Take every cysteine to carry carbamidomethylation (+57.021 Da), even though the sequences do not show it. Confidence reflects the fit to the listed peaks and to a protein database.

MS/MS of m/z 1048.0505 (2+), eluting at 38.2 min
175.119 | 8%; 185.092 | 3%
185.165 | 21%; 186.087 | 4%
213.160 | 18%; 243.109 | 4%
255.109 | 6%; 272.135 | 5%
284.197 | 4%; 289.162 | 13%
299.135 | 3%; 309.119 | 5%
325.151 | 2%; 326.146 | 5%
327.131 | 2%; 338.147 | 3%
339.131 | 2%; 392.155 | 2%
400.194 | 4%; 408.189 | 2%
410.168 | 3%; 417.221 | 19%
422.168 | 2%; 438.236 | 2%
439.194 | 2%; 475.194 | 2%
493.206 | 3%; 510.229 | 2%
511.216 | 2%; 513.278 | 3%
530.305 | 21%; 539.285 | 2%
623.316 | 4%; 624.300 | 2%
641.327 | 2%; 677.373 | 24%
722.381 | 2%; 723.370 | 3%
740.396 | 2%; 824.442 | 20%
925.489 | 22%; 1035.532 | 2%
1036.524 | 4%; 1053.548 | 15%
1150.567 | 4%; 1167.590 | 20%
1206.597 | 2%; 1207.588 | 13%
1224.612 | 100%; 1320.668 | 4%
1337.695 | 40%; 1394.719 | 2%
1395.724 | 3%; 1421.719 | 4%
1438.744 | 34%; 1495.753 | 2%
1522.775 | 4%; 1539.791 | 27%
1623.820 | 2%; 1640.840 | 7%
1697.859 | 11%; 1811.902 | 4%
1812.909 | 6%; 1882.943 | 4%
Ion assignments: y1 +R = 175.119, y2 +N = 289.162, y3 +Q = 417.221, y4 +L = 530.305, y5 +F = 677.373, y6 +F = 824.442, y7 +T = 925.489, y8 +Q = 1053.548, y9 +N = 1167.590, y10 +G = 1224.612, y11 +L = 1337.695, y12 +T = 1438.744, y13 +T = 1539.791, y14 +T = 1640.840, y15 +G = 1697.859, y16 +N = 1811.902, y17 +A = 1882.943, b2 +VI = 213.160, b3 +A = 284.197, y2-NH3 = 272.135, y3-NH3 = 400.194, y4-NH3 = 513.278, y8-H2O = 1035.532, y8-NH3 = 1036.524, y9-NH3 = 1150.567, y10-H2O = 1206.597, y10-NH3 = 1207.588, y11-NH3 = 1320.668, y12-NH3 = 1421.719, y13-NH3 = 1522.775, y14-NH3 = 1623.820, b5-NH3 = 438.236, b6-NH3 = 539.285, b8-H2O = 740.396, a2 = 185.165, int(AN) = 186.087, int(NQ) = 243.109, y16 iso1 = 1812.909
Suggested sequence: VIANGTTTLGNQTFFLQNR, very strong
PTMs: none; Monoisotopic mass: 2094.0858 Da; Intensity explained: 87%; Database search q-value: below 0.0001; Neutral mass: 2094.086 Da; Order not fixed by the main ion series: V1-I2

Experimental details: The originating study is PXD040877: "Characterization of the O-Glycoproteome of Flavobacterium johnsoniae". Sample source (organism): Flavobacterium johnsoniae UW101. The sample: strain: UW101; extract: SDS-PAGE gel bands, trypsin digest. Protein digestion was performed with trypsin. Data acquired on Orbitrap Fusion Lumos.